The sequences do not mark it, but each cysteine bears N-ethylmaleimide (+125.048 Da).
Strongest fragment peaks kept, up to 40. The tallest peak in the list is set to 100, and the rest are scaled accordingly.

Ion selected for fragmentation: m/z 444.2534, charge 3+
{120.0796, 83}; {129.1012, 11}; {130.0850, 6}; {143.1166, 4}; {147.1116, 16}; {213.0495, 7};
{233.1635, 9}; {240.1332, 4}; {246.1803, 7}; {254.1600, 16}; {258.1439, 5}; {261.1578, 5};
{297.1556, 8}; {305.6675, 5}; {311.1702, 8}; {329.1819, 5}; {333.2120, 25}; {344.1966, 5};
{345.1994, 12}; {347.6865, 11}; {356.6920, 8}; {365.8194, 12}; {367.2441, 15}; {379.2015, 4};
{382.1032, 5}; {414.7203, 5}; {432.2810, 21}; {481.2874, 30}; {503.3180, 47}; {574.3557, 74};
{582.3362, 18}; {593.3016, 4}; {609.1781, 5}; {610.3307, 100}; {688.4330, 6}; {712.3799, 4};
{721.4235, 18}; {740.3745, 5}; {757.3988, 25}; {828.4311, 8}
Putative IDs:
1) RPLNEFAAVSVK 99%
Modified residues: none | Calculated mass: 1329.7405 Da | Precursor error: -1.6 ppm | Share of listed intensity explained: 85% | Bonds covered: 10 of 11 | Observed mass: 1329.738 Da | Residues the ladder does not order: R1-P2
Matched peaks:
{120.0796, 83} <immonium F>; {129.1012, 11} <y1-H2O>; {130.0850, 6} <y1-NH3>; {143.1166, 4} <?>; {147.1116, 16} <y1>; {213.0495, 7} <?>;
{233.1635, 9} <?>; {240.1332, 4} <internal-AVS-H2O>; {246.1803, 7} <y2>; {254.1600, 16} <b2>; {258.1439, 5} <internal-AVS>; {261.1578, 5} <?>;
{297.1556, 8} <b5-NH3^2+>; {305.6675, 5} <b5^2+>; {311.1702, 8} <?>; {329.1819, 5} <internal-AAVS>; {333.2120, 25} <y3>; {344.1966, 5} <?>;
{345.1994, 12} <?>; {347.6865, 11} <?>; {356.6920, 8} <?>; {365.8194, 12} <?>; {367.2441, 15} <b3>; {379.2015, 4} <b6^2+>;
{382.1032, 5} <?>; {414.7203, 5} <b7^2+>; {432.2810, 21} <y4>; {481.2874, 30} <b4>; {503.3180, 47} <y5>; {574.3557, 74} <y6>;
{582.3362, 18} <a5>; {593.3016, 4} <b5-NH3>; {609.1781, 5} <?>; {610.3307, 100} <b5>; {688.4330, 6} <?>; {712.3799, 4} <?>;
{721.4235, 18} <y7>; {740.3745, 5} <b6-NH3>; {757.3988, 25} <b6>; {828.4311, 8} <b7>

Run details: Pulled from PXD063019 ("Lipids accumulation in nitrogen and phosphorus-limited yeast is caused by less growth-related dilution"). Organisms in this study: Yarrowia lipolytica and Rhodotorula toruloides. Experimental condition: strain: IFO0880; material: cells; method: label-free data-dependent acquisition, Orbitrap Fusion Lumos. The enzyme used for digestion was trypsin. MS/MS fragmentation: HCD.